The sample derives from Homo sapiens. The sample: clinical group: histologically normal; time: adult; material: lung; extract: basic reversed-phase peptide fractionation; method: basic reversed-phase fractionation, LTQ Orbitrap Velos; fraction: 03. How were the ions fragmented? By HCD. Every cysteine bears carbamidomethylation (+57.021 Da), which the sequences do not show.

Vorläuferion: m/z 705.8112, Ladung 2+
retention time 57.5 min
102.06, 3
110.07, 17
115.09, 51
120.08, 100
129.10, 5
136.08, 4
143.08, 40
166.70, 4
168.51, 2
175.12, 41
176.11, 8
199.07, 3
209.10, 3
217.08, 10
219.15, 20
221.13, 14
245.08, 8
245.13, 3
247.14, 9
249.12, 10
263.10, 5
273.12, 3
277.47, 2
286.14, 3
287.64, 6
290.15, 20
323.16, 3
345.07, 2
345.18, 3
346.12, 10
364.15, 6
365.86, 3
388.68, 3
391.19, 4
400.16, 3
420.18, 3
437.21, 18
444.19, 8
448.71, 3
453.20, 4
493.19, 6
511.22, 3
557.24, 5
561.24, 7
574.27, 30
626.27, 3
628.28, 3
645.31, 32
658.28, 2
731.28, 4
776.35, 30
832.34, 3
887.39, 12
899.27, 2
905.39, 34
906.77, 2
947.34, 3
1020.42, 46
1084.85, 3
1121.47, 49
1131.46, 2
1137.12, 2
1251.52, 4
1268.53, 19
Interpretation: [Carbamyl]-VFTDEMAHFDR, near certain
Theoretical neutral mass: 1409.6034 Da
Explained intensity: 86%
Backbone bonds with an ion: 10 of 10
From protein: Catalase (CAT, P04040)
Protein positions: 56-66
Protein's organism: Homo sapiens
Order not fixed by the main ion series: none
Peak labels: 102.06 [E immonium]; 110.07 [H immonium]; 115.09 [a1]; 120.08 [F immonium]; 143.08 [b1]; 175.12 [y1]; 199.07 [int(TD-H2O)]; 209.10 [int(AH)]; 217.08 [int(TD)]; 221.13 [int(FT-CO)]; 245.08 [int(DE)]; 249.12 [int(FT)]; 263.10 [int(FD)]; 273.12 [y2-NH3]; 290.15 [b2]; 323.16 [y5++]; 346.12 [int(TDE)]; 364.15 [int(FTD)]; 388.68 [y6++]; 391.19 [b3]; 400.16 [int(HFD)]; 420.18 [y3-NH3]; 437.21 [y3]; 444.19 [y7-H2O++]; 453.20 [y7++]; 493.19 [int(FTDE)]; 557.24 [y4-NH3]; 561.24 [b9++]; 574.27 [y4]; 628.28 [y5-NH3]; 645.31 [y5]; 776.35 [y6]; 887.39 [y7-H2O]; 905.39 [y7]; 1020.42 [y8]; 1121.47 [b9]; 1251.52 [y10-NH3]; 1268.53 [y10]